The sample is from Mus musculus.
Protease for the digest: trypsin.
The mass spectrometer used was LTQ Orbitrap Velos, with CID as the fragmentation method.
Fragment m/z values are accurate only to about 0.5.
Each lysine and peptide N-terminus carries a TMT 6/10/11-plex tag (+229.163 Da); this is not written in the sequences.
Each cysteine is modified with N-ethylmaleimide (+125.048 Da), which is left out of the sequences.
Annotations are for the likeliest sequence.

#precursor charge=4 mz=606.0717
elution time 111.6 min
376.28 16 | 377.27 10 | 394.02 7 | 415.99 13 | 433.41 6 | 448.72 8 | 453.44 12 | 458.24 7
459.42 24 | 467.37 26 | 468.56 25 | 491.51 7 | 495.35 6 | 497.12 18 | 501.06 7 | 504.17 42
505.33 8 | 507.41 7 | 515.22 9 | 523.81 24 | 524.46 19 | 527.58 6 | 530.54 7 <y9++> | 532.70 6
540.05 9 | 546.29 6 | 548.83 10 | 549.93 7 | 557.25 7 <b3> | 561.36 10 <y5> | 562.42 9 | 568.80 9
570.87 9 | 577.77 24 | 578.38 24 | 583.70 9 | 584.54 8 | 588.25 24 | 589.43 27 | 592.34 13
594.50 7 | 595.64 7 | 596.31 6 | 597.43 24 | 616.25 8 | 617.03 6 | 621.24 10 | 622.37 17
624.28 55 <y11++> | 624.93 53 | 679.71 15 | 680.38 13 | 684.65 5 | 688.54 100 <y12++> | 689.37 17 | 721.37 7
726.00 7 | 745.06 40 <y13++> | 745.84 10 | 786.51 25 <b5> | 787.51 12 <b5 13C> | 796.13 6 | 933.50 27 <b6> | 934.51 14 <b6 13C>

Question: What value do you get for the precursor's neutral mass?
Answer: 2420.258 Da = 4 × (m/z − 1.00728).

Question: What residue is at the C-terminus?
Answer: That is arginine (R).

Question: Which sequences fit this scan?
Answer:
* ITLNDFLQGMNDIRPSAMR [0.99]

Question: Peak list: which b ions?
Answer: b3, b5 and b6.

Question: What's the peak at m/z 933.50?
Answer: The peak at m/z 933.50 belongs to b6, i.e. the first 6 residues (ITLNDF), charge 1+.

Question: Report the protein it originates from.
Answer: ATPase family gene 2 protein homolog A (Afg2a, Q3UMC0), residues 597 to 615.